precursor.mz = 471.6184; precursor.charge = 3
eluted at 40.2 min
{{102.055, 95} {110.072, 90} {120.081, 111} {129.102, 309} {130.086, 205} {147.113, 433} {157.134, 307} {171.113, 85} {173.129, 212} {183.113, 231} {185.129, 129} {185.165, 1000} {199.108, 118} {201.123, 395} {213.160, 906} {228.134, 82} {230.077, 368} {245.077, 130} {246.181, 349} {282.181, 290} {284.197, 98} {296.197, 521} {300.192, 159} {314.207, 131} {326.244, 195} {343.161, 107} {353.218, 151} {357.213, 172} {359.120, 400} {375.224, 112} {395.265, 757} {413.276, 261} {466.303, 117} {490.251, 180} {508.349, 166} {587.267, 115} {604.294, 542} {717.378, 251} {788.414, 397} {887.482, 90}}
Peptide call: LVLSIVALNDEVK [99%]
Calculated mass: 1411.8286 Da
Bonds covered: 11 of 12
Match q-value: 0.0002
Measured neutral mass: 1411.833 Da
Stretches of unproven order: L1-V2
Peak assignments: y1 (147.11) | y2 (246.18) | y3 (375.22) | y4 (490.25) | y5 (604.29) | y6 (717.38) | y7 (788.41) | y8 (887.48) | b2 (213.16) | b3 (326.24) | b4 (413.28) | y1-H2O (129.10) | y1-NH3 (130.09) | y3-H2O (357.21) | y5-NH3 (587.27) | b4-H2O (395.27) | b5-H2O (508.35) | a2 (185.17) | internal AL-CO (157.13) | internal VA (171.11) | internal LS-CO (173.13) | internal LS-H2O (183.11) | internal AL (185.13) | internal LS (201.12) | internal LN (228.13) | internal ND (230.08) | internal DE (245.08) | internal VLS-H2O (282.18) | internal IVA (284.20) | internal LSI-H2O (296.20) | internal VLS (300.19) | internal LSI (314.21) | internal LND (343.16) | internal NDE (359.12) | imm. E (102.06)

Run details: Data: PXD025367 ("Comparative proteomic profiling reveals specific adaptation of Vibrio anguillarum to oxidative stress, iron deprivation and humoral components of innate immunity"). Conditions of this sample: organism: Vibrio anguillarum. enzyme=trypsin. Fragmentation was carried out by HCD, with Q Exactive as the instrument.